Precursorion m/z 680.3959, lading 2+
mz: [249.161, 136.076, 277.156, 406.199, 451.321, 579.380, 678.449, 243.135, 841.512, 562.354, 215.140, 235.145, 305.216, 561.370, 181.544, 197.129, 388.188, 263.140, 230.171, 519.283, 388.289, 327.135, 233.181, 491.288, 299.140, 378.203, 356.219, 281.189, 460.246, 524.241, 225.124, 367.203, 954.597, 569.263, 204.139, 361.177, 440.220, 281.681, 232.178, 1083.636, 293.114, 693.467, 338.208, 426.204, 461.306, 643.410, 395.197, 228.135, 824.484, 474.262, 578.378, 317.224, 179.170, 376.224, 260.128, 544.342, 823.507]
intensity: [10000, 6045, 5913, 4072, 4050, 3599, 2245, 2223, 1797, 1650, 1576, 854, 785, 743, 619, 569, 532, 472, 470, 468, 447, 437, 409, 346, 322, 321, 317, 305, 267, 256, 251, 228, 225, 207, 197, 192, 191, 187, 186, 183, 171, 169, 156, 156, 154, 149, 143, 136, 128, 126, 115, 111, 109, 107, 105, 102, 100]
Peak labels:
- 451.321: y1
- 579.380: y2
- 678.449: y3
- 841.512: y4
- 954.597: y5
- 1083.636: y6
- 277.156: b2
- 406.199: b3
- 519.283: b4
- 561.370: y2-H2O
- 562.354: y2-NH3
- 823.507: y4-H2O
- 824.484: y4-NH3
- 388.188: b3-H2O
- 249.161: a2
- 378.203: a3
- 491.288: a4
- 215.140: int(IE-CO)
- 225.124: int(IE-H2O)
- 228.135: int(VQ)
- 235.145: int(YV-CO)
- 243.135: int(IE)
- 263.140: int(YV)
- 338.208: int(IEI-H2O)
- 356.219: int(IEI)
- 376.224: int(IYV)
- 136.076: Y immonium
- 305.216: cleaved tag
First choice: YIEIYVQK[TMTpro] 99%
Cleavages seen: 6 of 7
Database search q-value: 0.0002
Observed mass: 1358.777 Da

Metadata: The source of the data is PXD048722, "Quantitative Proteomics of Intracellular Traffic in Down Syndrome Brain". The sample was obtained from Mus musculus. Cortex synaptic (Triton-insoluble) fraction; urea/thiourea extraction, barocycler trypsin digestion, TMTpro 16plex labelling, high-pH reversed-phase fractionation with concatenation; nanoLC C18 on Orbitrap Eclipse with FAIMS (CV -45/-60/-75), HCD MS2. Conditions of this sample: strain: Ts65Dn x B6C3F1 offspring; material: cerebral cortex synaptic fraction; extract: Triton-insoluble synaptic fraction. enzyme=trypsin.